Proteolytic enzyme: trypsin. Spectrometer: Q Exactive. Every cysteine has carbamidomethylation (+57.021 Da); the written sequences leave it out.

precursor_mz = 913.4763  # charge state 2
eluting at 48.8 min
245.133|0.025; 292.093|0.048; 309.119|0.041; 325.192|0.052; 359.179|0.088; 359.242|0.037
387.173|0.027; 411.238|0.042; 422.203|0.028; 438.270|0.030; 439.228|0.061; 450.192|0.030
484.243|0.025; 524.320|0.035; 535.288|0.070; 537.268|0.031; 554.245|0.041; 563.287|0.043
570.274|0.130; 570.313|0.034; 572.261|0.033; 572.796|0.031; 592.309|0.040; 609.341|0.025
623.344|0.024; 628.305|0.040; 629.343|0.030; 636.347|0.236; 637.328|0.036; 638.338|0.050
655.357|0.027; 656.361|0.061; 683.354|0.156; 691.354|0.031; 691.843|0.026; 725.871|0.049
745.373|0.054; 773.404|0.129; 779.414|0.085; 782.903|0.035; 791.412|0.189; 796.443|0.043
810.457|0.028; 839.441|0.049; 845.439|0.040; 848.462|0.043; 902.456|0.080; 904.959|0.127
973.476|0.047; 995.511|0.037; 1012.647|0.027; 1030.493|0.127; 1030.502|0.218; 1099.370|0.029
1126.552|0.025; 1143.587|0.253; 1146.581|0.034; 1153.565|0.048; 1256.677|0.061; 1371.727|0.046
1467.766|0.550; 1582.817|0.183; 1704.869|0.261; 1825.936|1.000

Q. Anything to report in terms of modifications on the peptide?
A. No modifications to list.

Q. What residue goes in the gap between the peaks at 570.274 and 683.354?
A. gap=113.080; residue=leucine or isoleucine (L/I); residue mass=113.084

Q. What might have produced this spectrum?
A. MLNPNIIGAEHYNIAR
ID confidence: 99%

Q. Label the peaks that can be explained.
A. y3 +IAR at 359.242, y5 +YN at 636.347, y6 +H at 773.404, y7 +E at 902.456, y8 +A at 973.476, y9 +G at 1030.502, y10 +I at 1143.587, y11 +I at 1256.677, y13 +PN at 1467.766, y14 2+ +N at 791.412, b2 +ML at 245.133, b3 +N at 359.179, b5 +PN at 570.274, b6 +I at 683.354, b7 +I at 796.443, y10-NH3 at 1126.552, y10-H2O 2+ at 563.287, y13-NH3 2+ at 725.871, y14-NH3 2+ at 782.903, y15-NH3 2+ at 839.441, b7-NH3 at 779.414, a6 at 655.357, precursor-NH3 2+ at 904.959, precursor at 1825.936, internal PNII at 438.270, internal LNPN at 439.228

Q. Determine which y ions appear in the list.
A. y3, y5, y6, y7, y8, y9, y10, y11, y13 and y14.

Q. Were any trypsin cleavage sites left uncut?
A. Zero.

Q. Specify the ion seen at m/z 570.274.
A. The identity of the m/z 570.274 peak is b5: the first 5 residues (MLNPN), charge 1+.

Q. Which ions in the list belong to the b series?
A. b2, b3, b5, b6 and b7.